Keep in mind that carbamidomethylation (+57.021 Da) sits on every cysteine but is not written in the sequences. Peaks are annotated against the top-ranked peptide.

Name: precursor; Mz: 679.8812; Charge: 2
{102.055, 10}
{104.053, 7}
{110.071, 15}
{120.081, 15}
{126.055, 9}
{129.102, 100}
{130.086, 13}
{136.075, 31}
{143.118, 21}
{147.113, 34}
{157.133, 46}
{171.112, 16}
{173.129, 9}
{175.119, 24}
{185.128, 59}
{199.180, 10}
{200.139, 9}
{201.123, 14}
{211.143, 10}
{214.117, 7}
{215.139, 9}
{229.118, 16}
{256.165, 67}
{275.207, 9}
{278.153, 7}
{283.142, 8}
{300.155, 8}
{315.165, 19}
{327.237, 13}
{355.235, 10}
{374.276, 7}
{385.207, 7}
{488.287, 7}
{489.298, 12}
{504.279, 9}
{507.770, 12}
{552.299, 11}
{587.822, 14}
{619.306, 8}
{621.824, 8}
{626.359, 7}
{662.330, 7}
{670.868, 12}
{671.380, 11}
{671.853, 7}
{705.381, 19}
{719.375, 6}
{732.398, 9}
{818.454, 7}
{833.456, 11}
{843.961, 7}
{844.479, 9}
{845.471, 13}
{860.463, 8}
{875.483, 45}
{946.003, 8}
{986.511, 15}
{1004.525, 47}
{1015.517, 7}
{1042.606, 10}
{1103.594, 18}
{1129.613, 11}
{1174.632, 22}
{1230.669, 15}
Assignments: {"147.113": "y(1) +K", "275.207": "y(2) +K", "374.276": "y(3) +V", "489.298": "y(4) +D", "705.381": "y(6) +TD", "818.454": "y(7) +L", "875.483": "y(8) +G", "1004.525": "y(9) +E", "1103.594": "y(10) +V", "552.299": "y(10)(2+)", "1174.632": "y(11) +A", "587.822": "y(11)(2+)", "185.128": "b(2) +AL", "256.165": "b(3) +A", "355.235": "b(4) +V", "129.102": "y(1)-H2O", "130.086": "y(1)-NH3", "986.511": "y(9)-H2O", "157.133": "a(2)", "327.237": "a(4)", "670.868": "parent-H2O(2+)", "143.118": "internal AV-CO", "171.112": "internal AV", "201.123": "internal VE-CO", "215.139": "internal LT", "229.118": "internal VE", "300.155": "internal AVE", "102.055": "imm. E"}
Candidate: ALAVEGLTDDVKK, probability 0.99
Molecular formula: C59H103N15O21
Matched intensity: 64%
Bond coverage: 10 of 12
Residues whose order the peaks leave open: A1-L2, T8-D9

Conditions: Peptides were generated by digestion with trypsin.